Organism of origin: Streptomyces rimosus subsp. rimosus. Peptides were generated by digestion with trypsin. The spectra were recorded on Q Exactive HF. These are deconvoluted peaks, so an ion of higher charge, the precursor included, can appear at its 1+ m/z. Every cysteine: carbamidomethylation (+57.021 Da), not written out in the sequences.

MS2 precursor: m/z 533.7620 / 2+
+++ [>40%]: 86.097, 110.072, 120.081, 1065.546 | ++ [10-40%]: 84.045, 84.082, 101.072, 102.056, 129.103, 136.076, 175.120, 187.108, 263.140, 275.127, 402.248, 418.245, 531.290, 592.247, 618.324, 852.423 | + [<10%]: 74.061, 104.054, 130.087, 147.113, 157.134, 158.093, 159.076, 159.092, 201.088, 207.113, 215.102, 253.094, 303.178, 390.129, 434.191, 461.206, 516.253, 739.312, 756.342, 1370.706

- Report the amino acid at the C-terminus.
  Arginine (R)

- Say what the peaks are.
  175.120 y1 +R, 303.178 y2 +Q, 402.248 y3 +V, 618.324 y5 +TD, 852.423 y7 +SF, 215.102 b2 +DV, 158.093 y1-NH3, 187.108 a2, 74.061 imm T, 84.045 imm Q-NH3, 101.072 imm Q, 120.081 imm F

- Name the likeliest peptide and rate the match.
  * DVSFTDVQR	confident, 99%

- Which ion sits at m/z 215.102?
  Ion: b2. m/z: 215.102. Corresponds to the first 2 residues (DV), charge 1+.

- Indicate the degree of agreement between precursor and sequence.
  Error +0.3 ppm vs. calculated m/z 533.7618.

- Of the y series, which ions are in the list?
  y1, y2, y3, y5 and y7.